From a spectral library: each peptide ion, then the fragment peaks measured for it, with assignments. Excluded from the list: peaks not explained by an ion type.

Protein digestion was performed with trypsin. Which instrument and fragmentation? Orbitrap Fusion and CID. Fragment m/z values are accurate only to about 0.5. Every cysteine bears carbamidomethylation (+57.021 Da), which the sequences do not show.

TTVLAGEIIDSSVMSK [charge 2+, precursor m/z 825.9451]
284.14 122 b3-H2O;
365.22 178 y3;
468.34 144 b5-H2O;
486.28 103 b5;
525.31 89 b6-H2O;
551.38 208 y5;
638.32 297 y6;
654.35 177 b7-H2O;
672.45 223 b7;
673.36 78 b7 isotope;
725.06 206 y14^2+;
753.44 752 y7;
754.36 230 y7 isotope;
767.37 217 b8-H2O;
768.35 139 b8-H2O isotope;
785.48 325 b8;
786.50 119 b8 isotope;
866.46 733 y8;
867.41 233 y8 isotope;
880.60 159 b9-H2O;
898.51 177 b9;
979.50 391 y9;
980.47 165 y9 isotope;
1013.48 179 b10;
1100.64 96 b11;
1108.62 176 y10;
1109.49 80 y10 isotope;
1165.57 1000 y11;
1166.63 359 y11 isotope;
1236.65 371 y12;
1237.55 182 y12 isotope;
1268.64 102 b13-H2O;
1349.75 187 y13;
1417.77 96 b14
How sure: 99%

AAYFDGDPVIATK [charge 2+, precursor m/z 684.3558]
306.20 325 b3;
319.26 322 y3;
453.20 178 b4;
568.14 410 b5;
613.55 1000 y11^2+;
628.35 569 y6;
629.42 157 y6 isotope;
675.68 465 prec-H2O^2+;
740.31 214 b7;
743.42 253 y7;
800.50 652 y8;
801.42 385 y8 isotope;
915.55 996 y9;
916.50 284 y9 isotope;
936.52 181 b9;
1049.48 293 b10;
1050.44 198 b10 isotope;
1062.63 520 y10;
1063.56 245 y10 isotope
How sure: 99%

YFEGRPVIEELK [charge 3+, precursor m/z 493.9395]
260.20 42 y2;
283.13 291 a2;
311.15 129 b2;
439.98 45 b3;
441.04 11 b3 isotope;
478.99 27 b4-H2O;
521.05 223 y9^2+;
585.42 1000 y10^2+;
611.03 61 b10^2+
How sure: 99%

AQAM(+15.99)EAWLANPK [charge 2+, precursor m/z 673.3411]
244.22 154 y2;
271.06 87 b3;
341.18 68 y3-NH3;
358.26 319 y3;
429.32 166 y4;
530.09 73 b5-NH3;
542.40 275 y5;
543.28 71 y5 isotope;
547.23 121 b5;
573.95 205 y10^2+;
601.18 124 b6-NH3;
618.34 223 b6;
619.30 113 b6 isotope;
664.65 1000 prec-H2O^2+;
728.37 342 y6;
729.43 111 y6 isotope;
799.39 149 y7;
804.24 154 b7;
805.32 57 b7 isotope;
917.42 137 b8;
918.38 68 b8 isotope;
928.46 179 y8;
929.48 69 y8 isotope;
988.47 364 b9;
989.49 106 b9 isotope;
1075.60 159 y9;
1076.56 71 y9 isotope;
1102.48 150 b10;
1103.65 79 b10 isotope;
1146.60 389 y10;
1147.52 244 y10 isotope
How sure: 99%

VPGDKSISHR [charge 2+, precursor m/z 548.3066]
175.21 33 y1;
399.19 50 y3;
450.29 191 y8^2+;
498.93 1000 y9^2+;
512.55 69 y4;
539.60 727 prec-H2O^2+;
599.42 170 y5;
600.22 63 y5 isotope;
727.58 86 y6;
899.54 72 y8
How sure: 99%

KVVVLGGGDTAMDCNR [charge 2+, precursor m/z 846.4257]
449.30 260 y3;
450.10 79 y3 isotope;
539.66 199 b5 or y10-H2O^2+;
695.32 87 y5;
825.83 445 b9;
867.24 266 y7;
1079.47 117 y10-NH3;
1096.44 380 y10;
1110.59 101 b12-H2O;
1136.55 86 y11-NH3;
1153.41 1000 y11;
1154.33 168 y11 isotope;
1243.79 103 b13;
1266.51 366 y12;
1267.56 313 y12 isotope
How sure: 99%